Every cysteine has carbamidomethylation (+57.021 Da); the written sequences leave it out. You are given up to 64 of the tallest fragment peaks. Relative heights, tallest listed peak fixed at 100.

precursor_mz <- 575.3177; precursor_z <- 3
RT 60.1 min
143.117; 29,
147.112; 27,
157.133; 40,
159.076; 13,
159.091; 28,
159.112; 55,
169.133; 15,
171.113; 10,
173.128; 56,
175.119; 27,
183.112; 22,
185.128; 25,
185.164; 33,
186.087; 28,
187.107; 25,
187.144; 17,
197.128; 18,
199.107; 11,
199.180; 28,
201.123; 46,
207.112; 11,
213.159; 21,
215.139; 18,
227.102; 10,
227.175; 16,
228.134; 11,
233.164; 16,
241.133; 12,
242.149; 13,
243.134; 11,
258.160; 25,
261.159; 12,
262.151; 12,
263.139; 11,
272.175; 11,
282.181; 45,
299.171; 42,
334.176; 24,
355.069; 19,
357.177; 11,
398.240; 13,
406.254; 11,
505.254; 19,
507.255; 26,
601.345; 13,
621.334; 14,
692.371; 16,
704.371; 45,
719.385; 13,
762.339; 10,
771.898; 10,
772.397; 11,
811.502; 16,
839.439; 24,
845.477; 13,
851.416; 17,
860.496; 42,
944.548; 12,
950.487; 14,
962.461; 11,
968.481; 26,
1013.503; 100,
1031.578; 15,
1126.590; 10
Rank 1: VTVLGQIPEADGLFHK
How sure: 90%
Modified residues: none
Calculated monoisotopic mass: 1722.9305 Da
Error: +0.5 ppm
Share of listed intensity explained: 32%
Bond coverage: 5 of 15
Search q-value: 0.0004
Measured neutral mass: 1722.931 Da
What each peak is: y1+ at 147.11 | a2+ at 173.13 | b2-H2O+ at 183.11 | b2+ at 201.12 | b3-H2O+ at 282.18 | LGQ internal at 299.17 | ADGL internal at 357.18 | VLGQ internal at 398.24 | y9++ at 507.26 | y5+ at 601.35 | y13-NH3++ at 704.37 | y9+ at 1013.50 | y10+ at 1126.59

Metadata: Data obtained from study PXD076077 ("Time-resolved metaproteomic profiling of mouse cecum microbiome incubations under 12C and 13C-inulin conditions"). Proteolytic enzyme: trypsin. Instrument: Orbitrap Fusion, HCD.